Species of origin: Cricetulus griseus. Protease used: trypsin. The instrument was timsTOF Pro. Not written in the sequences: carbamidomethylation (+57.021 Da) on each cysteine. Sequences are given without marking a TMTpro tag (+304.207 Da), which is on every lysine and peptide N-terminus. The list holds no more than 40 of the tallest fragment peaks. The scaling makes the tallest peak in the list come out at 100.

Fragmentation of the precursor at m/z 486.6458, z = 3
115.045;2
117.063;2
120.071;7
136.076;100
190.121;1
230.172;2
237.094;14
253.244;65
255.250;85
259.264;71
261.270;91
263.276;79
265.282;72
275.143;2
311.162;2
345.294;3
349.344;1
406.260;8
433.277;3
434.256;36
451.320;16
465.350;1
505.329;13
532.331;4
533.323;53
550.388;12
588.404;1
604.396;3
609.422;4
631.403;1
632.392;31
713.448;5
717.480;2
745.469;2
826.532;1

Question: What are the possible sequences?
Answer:
1) EVVLYVK, 99%

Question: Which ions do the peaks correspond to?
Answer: {"immonium Y": 136.076, "a1": 406.260, "b1": 434.256, "y1": 451.320, "a2": 505.329, "b2": 533.323, "y2": 550.388, "a3": 604.396, "b3": 632.392, "y3": 713.448, "a4": 717.480, "b4": 745.469, "y4": 826.532}

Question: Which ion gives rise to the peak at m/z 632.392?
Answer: m/z 632.392 corresponds to b3, i.e. the first 3 residues (EVV), charge 1+.

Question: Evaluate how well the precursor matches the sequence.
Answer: With a calculated m/z of 486.6456, the error comes to +0.4 ppm.